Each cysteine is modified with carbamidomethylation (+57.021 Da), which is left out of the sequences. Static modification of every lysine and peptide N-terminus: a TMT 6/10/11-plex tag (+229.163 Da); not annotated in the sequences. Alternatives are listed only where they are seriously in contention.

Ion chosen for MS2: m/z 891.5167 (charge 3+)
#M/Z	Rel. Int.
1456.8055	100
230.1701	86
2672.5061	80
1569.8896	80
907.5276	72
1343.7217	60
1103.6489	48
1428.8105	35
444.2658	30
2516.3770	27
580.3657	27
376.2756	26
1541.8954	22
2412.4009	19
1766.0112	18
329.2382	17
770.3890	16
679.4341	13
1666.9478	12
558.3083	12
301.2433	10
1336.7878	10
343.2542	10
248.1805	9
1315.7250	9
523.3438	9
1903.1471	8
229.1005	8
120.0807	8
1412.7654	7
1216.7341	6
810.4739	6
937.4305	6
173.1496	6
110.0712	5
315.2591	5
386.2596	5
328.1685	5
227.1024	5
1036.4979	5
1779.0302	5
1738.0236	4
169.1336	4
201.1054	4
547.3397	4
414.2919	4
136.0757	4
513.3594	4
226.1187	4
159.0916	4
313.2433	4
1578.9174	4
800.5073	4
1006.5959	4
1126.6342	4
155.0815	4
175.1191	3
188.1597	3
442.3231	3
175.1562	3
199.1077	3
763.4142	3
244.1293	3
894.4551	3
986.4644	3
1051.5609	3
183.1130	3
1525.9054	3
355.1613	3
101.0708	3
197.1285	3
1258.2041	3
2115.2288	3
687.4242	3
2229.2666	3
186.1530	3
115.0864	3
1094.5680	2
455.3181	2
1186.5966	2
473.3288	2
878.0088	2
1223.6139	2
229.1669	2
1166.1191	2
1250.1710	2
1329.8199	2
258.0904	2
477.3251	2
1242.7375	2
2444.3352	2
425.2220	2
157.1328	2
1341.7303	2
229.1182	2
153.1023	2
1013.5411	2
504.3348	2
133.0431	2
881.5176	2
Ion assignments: 120.0807 immonium F, 169.1336 internal PV-CO, 197.1285 internal PV, 201.1054 internal PM-CO, 229.1005 internal PM, 230.1701 cleaved tag, 301.2433 a1, 328.1685 internal VPM, 329.2382 b1, 376.2756 y1, 425.2220 internal PVPM, 444.2658 b2, 523.3438 y2, 558.3083 b3, 580.3657 y3, 679.4341 y4, 687.4242 internal SEKL, 770.3890 b5, 810.4739 y5, 907.5276 y6, 986.4644 b7, 1006.5959 y7, 1103.6489 y8, 1216.7341 y9, 1315.7250 a8, 1329.8199 y10, 1343.7217 b8, 1428.8105 a9, 1456.8055 b9, 1541.8954 a10, 1569.8896 b10, 1666.9478 b11, 1738.0236 a12, 1766.0112 b12, 1903.1471 y13, 2115.2288 y15, 2229.2666 y16
Matches:
  VDNPDSEKLIPVPMVGFK (prob. 99%)
Molecular formula: C114[13C]12H205N24[15N]3O33S
Monoisotopic mass: 2671.5227 Da
Precursor error: +2.1 ppm
Intensity explained: 70%
Bonds covered: 15 of 17
Species: Homo sapiens
Observed mass: 2671.528 Da

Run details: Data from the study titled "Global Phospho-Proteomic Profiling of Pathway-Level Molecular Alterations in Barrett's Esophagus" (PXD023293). Species of origin: Homo sapiens. Proteins were digested with trypsin. Instrument = Q Exactive HF-X. Multiply charged fragments may be listed at their singly charged m/z, since the data were charge-deconvoluted.